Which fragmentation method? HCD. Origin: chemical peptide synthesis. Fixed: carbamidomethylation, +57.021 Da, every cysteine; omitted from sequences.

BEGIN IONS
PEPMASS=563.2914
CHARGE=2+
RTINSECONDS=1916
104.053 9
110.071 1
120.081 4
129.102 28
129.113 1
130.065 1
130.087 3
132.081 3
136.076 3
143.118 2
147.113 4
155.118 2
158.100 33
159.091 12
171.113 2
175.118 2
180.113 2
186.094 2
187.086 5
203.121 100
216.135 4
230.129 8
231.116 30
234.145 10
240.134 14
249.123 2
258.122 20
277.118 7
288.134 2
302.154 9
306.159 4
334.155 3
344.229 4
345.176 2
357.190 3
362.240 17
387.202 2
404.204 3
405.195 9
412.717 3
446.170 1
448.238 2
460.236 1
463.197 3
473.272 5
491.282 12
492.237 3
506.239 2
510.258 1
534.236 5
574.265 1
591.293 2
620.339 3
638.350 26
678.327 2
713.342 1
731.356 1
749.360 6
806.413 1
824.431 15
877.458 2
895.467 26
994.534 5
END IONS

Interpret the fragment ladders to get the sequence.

Precursor neutral mass is 1124.568 Da (m/z 563.2914, charge state 2+).

Series: y; read from: C-terminus; start: water plus a proton (19.018):
y1 147.113: +128.095 = K
y2 234.145: +87.032 = S
y3 362.240: +128.095 = K
y4 491.282: +129.042 = E
y5 638.350: +147.068 = F
y6 824.431: +186.081 = W
y7 895.467: +71.036 = A
y8 994.534: +99.067 = V
The last y ion falls 131.04 short of MH+, which corresponds to M

The b series is read from the N-terminus and starts from a proton (1.007):
b2 231.116: +230.109 = a gap that fits E + T, or M + V (order open)
b3 302.154: +71.038 = A

Match: MVAWFEKSK, calculated mass 1124.569 Da.

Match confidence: confident
Labelled peaks:
- a2, 203.121
- b2, 231.116
- y1-H2O, 129.102
- y7, 895.467
- y5, 638.350
- AW internal, 258.122
- y3, 362.240
- y6, 824.431
- y4, 491.282
- imm. W, 159.091
- y2, 234.145
- AWF internal, 405.195
- imm. M, 104.053
- b3, 302.154
- AW-CO internal, 230.129
- FE internal, 277.118
- AWFE internal, 534.236
- y4-H2O, 473.272
- y8, 994.534
- y1, 147.113
- imm. F, 120.081
- WF-CO internal, 306.159
- y3-H2O, 344.229
- y2-H2O, 216.135
- WF internal, 334.155
- y6-NH3++, 404.204
- WFE internal, 463.197
- y1-NH3, 130.087
- y6++, 412.717
- y5-H2O, 620.339
- VAW internal, 357.190
- y7++, 448.238
- VA-CO internal, 143.118
- FE-CO internal, 249.123
- VA internal, 171.113
- y7-H2O, 877.458
- WFEK internal, 591.293
- EKS internal, 345.176
- y6-H2O, 806.413